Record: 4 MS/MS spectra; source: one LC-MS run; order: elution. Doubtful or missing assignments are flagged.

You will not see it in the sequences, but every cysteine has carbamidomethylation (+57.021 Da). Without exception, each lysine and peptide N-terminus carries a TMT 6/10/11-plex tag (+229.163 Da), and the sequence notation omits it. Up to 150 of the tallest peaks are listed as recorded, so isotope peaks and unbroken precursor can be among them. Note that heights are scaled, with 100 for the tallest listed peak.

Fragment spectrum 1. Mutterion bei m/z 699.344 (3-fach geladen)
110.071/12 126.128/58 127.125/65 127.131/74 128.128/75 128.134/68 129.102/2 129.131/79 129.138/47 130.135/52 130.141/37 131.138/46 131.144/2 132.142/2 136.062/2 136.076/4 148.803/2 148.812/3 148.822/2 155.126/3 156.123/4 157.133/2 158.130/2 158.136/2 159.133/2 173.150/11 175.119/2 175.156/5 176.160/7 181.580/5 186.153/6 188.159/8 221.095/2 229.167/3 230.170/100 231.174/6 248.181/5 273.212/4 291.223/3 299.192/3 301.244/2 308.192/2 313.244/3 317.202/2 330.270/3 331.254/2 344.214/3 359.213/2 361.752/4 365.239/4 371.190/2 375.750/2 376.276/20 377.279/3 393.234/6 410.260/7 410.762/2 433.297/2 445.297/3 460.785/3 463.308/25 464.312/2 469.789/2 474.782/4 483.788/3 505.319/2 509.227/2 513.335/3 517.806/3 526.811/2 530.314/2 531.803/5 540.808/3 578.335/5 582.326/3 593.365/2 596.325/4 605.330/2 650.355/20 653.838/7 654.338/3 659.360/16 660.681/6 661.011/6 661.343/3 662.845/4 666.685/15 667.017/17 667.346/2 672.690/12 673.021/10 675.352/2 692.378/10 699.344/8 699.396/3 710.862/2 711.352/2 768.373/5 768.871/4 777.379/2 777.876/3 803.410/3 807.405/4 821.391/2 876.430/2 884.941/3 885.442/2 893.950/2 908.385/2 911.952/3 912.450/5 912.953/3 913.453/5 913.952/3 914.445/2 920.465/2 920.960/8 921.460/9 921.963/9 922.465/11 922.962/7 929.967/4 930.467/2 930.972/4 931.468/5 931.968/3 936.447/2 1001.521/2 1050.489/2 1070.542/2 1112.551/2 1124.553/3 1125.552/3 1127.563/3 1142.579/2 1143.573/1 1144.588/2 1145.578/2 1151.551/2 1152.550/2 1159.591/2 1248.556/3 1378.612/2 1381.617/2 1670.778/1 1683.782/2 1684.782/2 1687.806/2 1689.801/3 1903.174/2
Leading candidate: YKS[Phospho]ENEDNDSK
ID confidence: near certain
Modifications: phosphorylation on S3
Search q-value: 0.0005
Neutral mass: 2095.010 Da
Ion assignments:
mz,ion
230.170,intact tag
129.131,reporter ion
128.128,reporter ion
127.131,reporter ion
128.134,reporter ion
127.125,reporter ion
126.128,reporter ion
130.135,reporter ion
129.138,reporter ion
131.138,reporter ion
130.141,reporter ion
463.308,y2
376.276,y1
667.017,parent-H3PO4(3+) 13C
666.685,parent-H3PO4(3+)
692.378,y4
699.344,parent(3+)
410.260,b3-H3PO4(2+)
653.838,b7-H3PO4(2+)
231.174,intact tag 13C
393.234,b1
768.373,b9-H3PO4(2+)
578.335,y3
531.803,b5-H3PO4(2+)
365.239,a1
596.325,b6-H3PO4(2+)
807.405,y5
474.782,b4-H3PO4(2+)
768.871,b9-H3PO4(2+) 13C
136.076,immonium Y
377.279,y1 13C
1248.556,y9-H3PO4
654.338,b7-H3PO4(2+) 13C
445.297,y2-H2O
803.410,y10-H3PO4(2+)
375.750,b2(2+)
710.862,b8-H3PO4(2+)
131.144,reporter ion
667.346,parent-H3PO4(3+) 13C2
675.352,y4-NH3
936.447,y6
464.312,y2 13C
132.142,reporter ion 13C
410.762,b3-H3PO4(2+) 13C
1050.489,y7

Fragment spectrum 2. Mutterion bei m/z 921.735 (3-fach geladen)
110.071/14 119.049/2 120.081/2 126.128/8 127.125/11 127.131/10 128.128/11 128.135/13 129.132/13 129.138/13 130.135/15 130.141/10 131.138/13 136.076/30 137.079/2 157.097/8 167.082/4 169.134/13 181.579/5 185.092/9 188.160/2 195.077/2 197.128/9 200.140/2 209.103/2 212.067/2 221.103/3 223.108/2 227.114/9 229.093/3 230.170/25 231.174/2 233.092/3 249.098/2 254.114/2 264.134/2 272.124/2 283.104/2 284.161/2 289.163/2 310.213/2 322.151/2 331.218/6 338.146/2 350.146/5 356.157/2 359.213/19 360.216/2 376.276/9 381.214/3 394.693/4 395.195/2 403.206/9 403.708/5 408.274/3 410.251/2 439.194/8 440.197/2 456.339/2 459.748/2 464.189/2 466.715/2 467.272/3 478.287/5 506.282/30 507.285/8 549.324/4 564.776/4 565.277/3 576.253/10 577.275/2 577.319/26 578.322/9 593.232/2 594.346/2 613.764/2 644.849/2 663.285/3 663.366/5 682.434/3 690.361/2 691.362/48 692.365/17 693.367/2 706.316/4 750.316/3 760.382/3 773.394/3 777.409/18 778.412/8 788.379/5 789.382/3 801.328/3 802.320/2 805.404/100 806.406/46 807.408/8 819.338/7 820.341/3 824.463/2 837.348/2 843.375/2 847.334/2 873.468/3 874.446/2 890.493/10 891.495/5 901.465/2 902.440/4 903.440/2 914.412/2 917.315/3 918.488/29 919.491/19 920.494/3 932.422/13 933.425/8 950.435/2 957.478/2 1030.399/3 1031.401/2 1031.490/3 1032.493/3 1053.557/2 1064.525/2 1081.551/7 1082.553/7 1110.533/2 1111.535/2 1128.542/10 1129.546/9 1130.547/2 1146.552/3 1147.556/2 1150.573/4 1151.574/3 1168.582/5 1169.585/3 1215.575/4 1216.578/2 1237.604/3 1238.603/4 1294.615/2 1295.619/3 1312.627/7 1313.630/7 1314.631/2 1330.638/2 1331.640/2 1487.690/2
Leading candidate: EFANNIYSS[Phospho]PSPVLSSSHT[Phospho]EHA
ID confidence: likely
Other contenders: EFANNIYSS[Phospho]PSPVLSSS[Phospho]HTEHA, long shot; EFANNIYSSPS[Phospho]PVLSSSHT[Phospho]EHA, long shot
The site of the modification is ambiguous.
Protein: Inner membrane complex protein 1e, putative (PF3D7_0304100, O97229)
Species: Plasmodium falciparum
Neutral mass: 2762.183 Da
Ion assignments (best match):
mz,ion
805.404,b5
691.362,b4
806.406,b5 13C
506.282,b2
136.076,immonium Y
918.488,b6
577.319,b3
230.170,intact tag
359.213,b1
919.491,b6 13C
777.409,a5
692.365,b4 13C
130.135,reporter ion
110.071,immonium H
129.132,reporter ion
128.135,reporter ion
169.134,internal-PV-CO
129.138,reporter ion
131.138,reporter ion
127.125,reporter ion
128.128,reporter ion
890.493,a6
130.141,reporter ion
127.131,reporter ion
576.253,y5-H3PO4
227.114,y2
578.322,b3 13C
197.128,internal-PV
185.092,internal-PS
126.128,reporter ion
507.285,b2 13C
157.097,internal-PS-CO
778.412,a5 13C
439.194,y4-H3PO4
807.408,b5 13C2
1081.551,b7
1082.553,b7 13C
331.218,a1
891.495,a6 13C
788.379,b5-NH3
663.366,a4
478.287,a2
1168.582,b8
167.082,internal-PS-H2O
549.324,a3
1238.603,b9-H3PO4 13C
1150.573,b8-H2O
1151.574,b8-H2O 13C
750.316,y7-H3PO4
229.093,internal-NN
1169.585,b8 13C
1237.604,b9-H3PO4
663.285,y6-H3PO4
917.315,y8-H2O
920.494,b6 13C2
1030.399,y9-H2O
1146.552,y11-H3PO4
381.214,internal-PSPV
789.382,b5-NH3 13C
356.157,y3
338.146,y3-H2O
120.081,immonium F
901.465,b6-NH3
137.079,immonium Y 13C
310.213,internal-PVL
360.216,b1 13C
1147.556,y11-H3PO4 13C
1330.638,y13-H3PO4
613.764,y11-H2O(2+)
837.348,y8-H3PO4
231.174,intact tag 13C
950.435,y9-H3PO4
693.367,b4 13C2
1053.557,a7
1064.525,b7-NH3
1331.640,y13-H3PO4 13C
440.197,y4-H3PO4 13C
284.161,internal-SPV
209.103,y2-H2O
1031.401,y9-H2O 13C

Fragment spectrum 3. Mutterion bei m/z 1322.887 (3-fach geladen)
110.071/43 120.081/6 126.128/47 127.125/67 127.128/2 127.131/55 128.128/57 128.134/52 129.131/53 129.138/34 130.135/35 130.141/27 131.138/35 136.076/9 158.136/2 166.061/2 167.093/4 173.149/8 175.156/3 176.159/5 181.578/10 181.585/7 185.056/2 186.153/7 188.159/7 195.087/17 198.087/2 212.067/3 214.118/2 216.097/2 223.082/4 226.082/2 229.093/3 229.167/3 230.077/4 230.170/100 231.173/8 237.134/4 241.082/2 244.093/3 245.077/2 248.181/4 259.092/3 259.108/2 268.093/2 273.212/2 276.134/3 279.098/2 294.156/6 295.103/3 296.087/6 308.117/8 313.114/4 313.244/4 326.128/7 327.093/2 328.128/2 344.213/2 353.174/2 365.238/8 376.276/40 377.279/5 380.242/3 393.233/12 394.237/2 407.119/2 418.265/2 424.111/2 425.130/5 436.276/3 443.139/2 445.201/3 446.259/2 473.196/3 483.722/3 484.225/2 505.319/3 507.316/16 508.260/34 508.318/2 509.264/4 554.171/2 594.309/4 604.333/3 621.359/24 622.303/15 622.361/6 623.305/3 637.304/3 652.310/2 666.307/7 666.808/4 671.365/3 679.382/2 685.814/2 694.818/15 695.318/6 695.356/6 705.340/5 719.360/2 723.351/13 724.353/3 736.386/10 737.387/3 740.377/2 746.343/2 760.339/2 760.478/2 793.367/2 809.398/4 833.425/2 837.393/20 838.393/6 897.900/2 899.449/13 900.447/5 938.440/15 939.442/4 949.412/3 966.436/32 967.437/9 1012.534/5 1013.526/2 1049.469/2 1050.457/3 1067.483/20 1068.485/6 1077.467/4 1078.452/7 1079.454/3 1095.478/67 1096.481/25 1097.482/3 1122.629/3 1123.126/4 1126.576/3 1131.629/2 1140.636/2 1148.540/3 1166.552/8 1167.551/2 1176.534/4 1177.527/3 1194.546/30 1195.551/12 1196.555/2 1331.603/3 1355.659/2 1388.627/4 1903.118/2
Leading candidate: YDNTNEEVHGMFQSDEEY[Phospho]DNNNLYDNMK
ID confidence: likely
Other contenders: YDNTNEEVHGMFQS[Phospho]DEEYDNNNLYDNMK, long shot
The site of the modification is ambiguous.
Neutral mass: 3965.639 Da
Ion assignments (best match):
mz,ion
230.170,intact tag
1095.478,b7
127.125,reporter ion
128.128,reporter ion
127.131,reporter ion
129.131,reporter ion
128.134,reporter ion
126.128,reporter ion
110.071,immonium H
376.276,y1
130.135,reporter ion
131.138,reporter ion
129.138,reporter ion
508.260,b2
966.436,b6
1194.546,b8
130.141,reporter ion
1096.481,b7 13C
621.359,y3
1067.483,a7
837.393,b5
195.087,internal-HG
507.316,y2
622.303,b3
938.440,a6
694.818,b10(2+)
723.351,b4
899.449,y5
1195.551,b8 13C
393.233,b1
736.386,y4
136.076,immonium Y
967.437,b6 13C
365.238,a1
1166.552,a8
231.173,intact tag 13C
326.128,internal-HGM
1078.452,b7-NH3
666.307,b9(2+)
695.356,a4
1068.485,a7 13C
120.081,immonium F
838.393,b5 13C
695.318,b10(2+) 13C
622.361,y3 13C
294.156,internal-VHG
1012.534,y6
377.279,y1 13C
900.447,y5 13C
705.340,b4-H2O
237.134,internal-VH
809.398,a5
509.264,b2 13C
594.309,a3
1388.627,b10
939.442,a6 13C
167.093,internal-HG-CO
1077.467,b7-H2O
666.808,b9(2+) 13C
230.077,internal-DN
1176.534,b8-H2O
1126.576,y7
244.093,internal-NE
276.134,internal-FQ
259.092,internal-EE
623.305,b3 13C
1079.454,b7-NH3 13C
604.333,y3-NH3
737.387,y4 13C
949.412,b6-NH3
229.093,internal-NN
724.353,b4 13C
473.196,internal-HGMF
1097.482,b7 13C2
1331.603,b9
241.082,internal-EE-H2O
508.318,y2 13C
216.097,internal-NT
760.339,b11(2+)
226.082,internal-NE-H2O
198.087,internal-NT-H2O
394.237,b1 13C
245.077,internal-DE
685.814,b10-H2O(2+)
1196.555,b8 13C2
1167.551,a8 13C
897.900,b13(2+)
279.098,internal-YD
719.360,y4-NH3
127.128,reporter ion

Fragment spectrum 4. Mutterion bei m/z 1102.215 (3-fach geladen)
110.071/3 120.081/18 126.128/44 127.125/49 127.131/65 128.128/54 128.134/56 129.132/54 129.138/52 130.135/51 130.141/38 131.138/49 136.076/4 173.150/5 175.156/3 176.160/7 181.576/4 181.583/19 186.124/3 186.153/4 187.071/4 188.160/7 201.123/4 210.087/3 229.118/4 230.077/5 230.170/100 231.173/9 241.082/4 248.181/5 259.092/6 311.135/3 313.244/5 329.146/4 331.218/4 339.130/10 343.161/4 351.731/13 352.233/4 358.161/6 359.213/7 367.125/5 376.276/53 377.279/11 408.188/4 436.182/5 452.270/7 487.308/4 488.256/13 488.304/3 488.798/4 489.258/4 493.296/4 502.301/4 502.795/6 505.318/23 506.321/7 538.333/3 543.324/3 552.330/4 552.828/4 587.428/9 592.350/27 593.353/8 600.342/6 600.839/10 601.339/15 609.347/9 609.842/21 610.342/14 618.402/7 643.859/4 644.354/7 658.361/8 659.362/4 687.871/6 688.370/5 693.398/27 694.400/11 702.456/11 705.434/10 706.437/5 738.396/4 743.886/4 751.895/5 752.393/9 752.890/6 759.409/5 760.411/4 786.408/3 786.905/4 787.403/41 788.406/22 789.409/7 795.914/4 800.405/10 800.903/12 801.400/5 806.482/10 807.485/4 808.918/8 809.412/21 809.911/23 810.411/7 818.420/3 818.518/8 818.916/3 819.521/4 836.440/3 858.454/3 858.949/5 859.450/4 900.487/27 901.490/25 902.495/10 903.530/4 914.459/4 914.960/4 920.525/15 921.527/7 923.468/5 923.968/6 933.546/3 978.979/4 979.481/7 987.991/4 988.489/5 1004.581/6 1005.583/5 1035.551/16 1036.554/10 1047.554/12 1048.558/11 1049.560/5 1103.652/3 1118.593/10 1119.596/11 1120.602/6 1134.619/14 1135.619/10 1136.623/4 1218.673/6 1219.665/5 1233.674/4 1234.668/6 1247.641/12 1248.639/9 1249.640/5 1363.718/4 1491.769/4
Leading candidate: KNSNTVDS[Phospho]SENVEEVVDNLTSEK
ID confidence: likely
Other contenders: KNSNT[Phospho]VDSSENVEEVVDNLTSEK, long shot; KNSNTVDSS[Phospho]ENVEEVVDNLTSEK, long shot; KNS[Phospho]NTVDSSENVEEVVDNLTSEK, long shot
The site of the modification is ambiguous.
Protein: KS1 protein (PF3D7_1441100, Q8IL59)
Species: Plasmodium falciparum
Neutral mass: 3303.623 Da
Ion assignments (best match):
mz,ion
230.170,intact tag
127.131,reporter ion
128.134,reporter ion
129.132,reporter ion
128.128,reporter ion
376.276,y1
129.138,reporter ion
130.135,reporter ion
127.125,reporter ion
131.138,reporter ion
126.128,reporter ion
130.141,reporter ion
693.398,y4
592.350,y3
505.318,y2
1035.551,y7
920.525,y6
601.339,b7-NH3(2+) 13C
1134.619,y8
377.279,y1 13C
694.400,y4 13C
600.839,b7-NH3(2+)
1135.619,y8 13C
1036.554,y7 13C
806.482,y5
231.173,intact tag 13C
587.428,b1
752.393,b10-H3PO4(2+) 13C
609.347,b7(2+)
808.918,b11-H3PO4(2+)
593.353,y3 13C
506.321,y2 13C
921.527,y6 13C
600.342,b7-H2O(2+)
752.890,b10-H3PO4(2+) 13C2
358.161,internal-VEE
751.895,b10-H3PO4(2+)
858.949,b12-H3PO4(2+) 13C
343.161,internal-ENV
807.485,y5 13C
502.301,b5(2+)
329.146,internal-VDN
1491.769,y11
643.859,b8-H3PO4(2+)
859.450,b12-H3PO4(2+) 13C2
487.308,y2-H2O
493.296,b5-H2O(2+)
1136.623,y8 13C2
543.324,b6-NH3(2+)
858.454,b12-H3PO4(2+)

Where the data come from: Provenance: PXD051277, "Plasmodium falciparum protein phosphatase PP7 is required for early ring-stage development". The sample is from Plasmodium falciparum 3D7. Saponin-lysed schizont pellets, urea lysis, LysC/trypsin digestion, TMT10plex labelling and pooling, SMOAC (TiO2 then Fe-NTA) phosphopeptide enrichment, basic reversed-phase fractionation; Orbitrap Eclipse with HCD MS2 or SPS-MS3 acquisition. Proteolysis: trypsin. Spectra from Orbitrap Eclipse, fragmentation method HCD.